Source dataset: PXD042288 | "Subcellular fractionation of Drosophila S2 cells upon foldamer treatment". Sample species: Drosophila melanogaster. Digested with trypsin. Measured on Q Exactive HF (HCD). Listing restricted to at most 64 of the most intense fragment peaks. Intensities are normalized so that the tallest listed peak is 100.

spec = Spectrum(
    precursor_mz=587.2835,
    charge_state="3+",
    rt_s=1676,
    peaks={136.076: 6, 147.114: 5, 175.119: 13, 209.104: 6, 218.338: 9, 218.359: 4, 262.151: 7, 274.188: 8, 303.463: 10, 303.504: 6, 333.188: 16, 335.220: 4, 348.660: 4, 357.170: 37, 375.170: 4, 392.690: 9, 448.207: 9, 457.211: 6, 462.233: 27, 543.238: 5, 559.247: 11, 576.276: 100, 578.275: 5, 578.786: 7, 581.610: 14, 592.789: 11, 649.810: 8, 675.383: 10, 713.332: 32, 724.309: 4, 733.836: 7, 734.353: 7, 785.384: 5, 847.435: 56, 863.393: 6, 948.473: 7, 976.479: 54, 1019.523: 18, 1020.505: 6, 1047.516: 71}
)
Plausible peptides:
1. IYRIEGDEAHNEASR, 99%
Formula: C73H114N24O27; Monoisotopic mass: 1758.8285 Da; Precursor error: +0.1 ppm; Bonds covered: 9 of 14; Source protein: DNA-directed RNA polymerases I, II, and III subunit RPABC3 (Polr2H, Q9VNZ3); Residues: 96-110; Species: Drosophila melanogaster; Order not fixed by the main ion series: I1-E5, G6-D7
Peak identities: 175.119 = y_1, 262.151 = y_2, 333.188 = y_3, 462.233 = y_4, 576.276 = y_5, 713.332 = y_6, 357.170 = y_6^2, 392.690 = y_7^2, 457.211 = y_8^2, 543.238 = y_10^2, 675.383 = b_5, 847.435 = b_7, 976.479 = b_8, 1047.516 = b_9, 592.789 = b_10^2, 649.810 = b_11^2, 559.247 = y_5-17, 348.660 = y_6-17^2, 448.207 = y_8-18^2, 733.836 = y_13-17^2, 1019.523 = a_9, 581.610 = parent-17^3, 209.104 = internal AH, 136.076 = imm(Y)